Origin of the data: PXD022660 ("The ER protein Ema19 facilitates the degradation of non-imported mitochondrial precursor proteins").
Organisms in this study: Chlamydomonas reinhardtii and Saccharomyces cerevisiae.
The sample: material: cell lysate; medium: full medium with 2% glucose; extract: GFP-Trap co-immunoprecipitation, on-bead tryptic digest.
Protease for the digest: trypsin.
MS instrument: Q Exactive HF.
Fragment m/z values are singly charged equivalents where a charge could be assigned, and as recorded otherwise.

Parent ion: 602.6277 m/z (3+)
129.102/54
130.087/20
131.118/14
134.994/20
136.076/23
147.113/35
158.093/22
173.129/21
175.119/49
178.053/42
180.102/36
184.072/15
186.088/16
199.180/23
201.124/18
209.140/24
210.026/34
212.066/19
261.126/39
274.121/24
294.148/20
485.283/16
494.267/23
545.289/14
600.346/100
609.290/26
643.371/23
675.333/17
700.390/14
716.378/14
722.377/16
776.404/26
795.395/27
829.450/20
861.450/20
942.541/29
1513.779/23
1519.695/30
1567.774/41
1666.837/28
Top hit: NNDIQDRDLIDSLM(+15.99)K - 0.90
PTMs: oxidation on M14 | Monoisotopic mass: 1804.8625 Da | Cleavages seen: 6 of 14 | Organism: Saccharomyces cerevisiae | Order not shown by the fragments: N1-I4, Q5-L9, S12-L13
Fragment matches: y1-H2O 129.102 | y1-NH3 130.087 | y1 147.113 | b2-NH3 212.066 | y2 294.148 | y4 494.267 | y9-NH3²⁺ 545.289 | y5 609.290 | y11²⁺ 675.333 | y6 722.377 | y13-CH4SO 1513.779